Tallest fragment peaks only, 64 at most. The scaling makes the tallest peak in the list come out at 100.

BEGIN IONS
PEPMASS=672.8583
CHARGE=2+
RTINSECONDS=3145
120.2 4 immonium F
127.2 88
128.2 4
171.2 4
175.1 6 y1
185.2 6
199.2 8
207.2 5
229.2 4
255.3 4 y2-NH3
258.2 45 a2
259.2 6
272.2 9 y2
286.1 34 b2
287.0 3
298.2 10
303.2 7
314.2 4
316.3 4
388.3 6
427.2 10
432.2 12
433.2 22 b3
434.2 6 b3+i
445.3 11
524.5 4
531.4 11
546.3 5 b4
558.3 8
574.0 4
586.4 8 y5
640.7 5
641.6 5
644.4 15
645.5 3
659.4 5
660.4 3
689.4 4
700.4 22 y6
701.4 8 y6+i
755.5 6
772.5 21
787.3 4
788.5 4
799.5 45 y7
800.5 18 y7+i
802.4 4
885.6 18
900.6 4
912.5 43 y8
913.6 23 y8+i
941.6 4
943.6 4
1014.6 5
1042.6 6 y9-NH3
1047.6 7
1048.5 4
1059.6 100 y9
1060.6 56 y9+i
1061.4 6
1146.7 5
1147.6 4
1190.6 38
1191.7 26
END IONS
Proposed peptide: PM(+57.02)FIVNTNVPR [possible, 60%]
Precursor neutral mass: 1343.702 Da

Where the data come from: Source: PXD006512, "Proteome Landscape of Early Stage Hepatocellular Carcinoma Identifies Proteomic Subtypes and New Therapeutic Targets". Sample from Homo sapiens. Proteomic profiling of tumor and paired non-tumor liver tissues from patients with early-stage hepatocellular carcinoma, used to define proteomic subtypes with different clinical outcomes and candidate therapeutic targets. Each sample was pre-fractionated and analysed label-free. Peptides were generated by digestion with trypsin. Which instrument and fragmentation? Orbitrap Fusion and HCD. Fragments were measured at unit resolution, so match them within 0.5 m/z.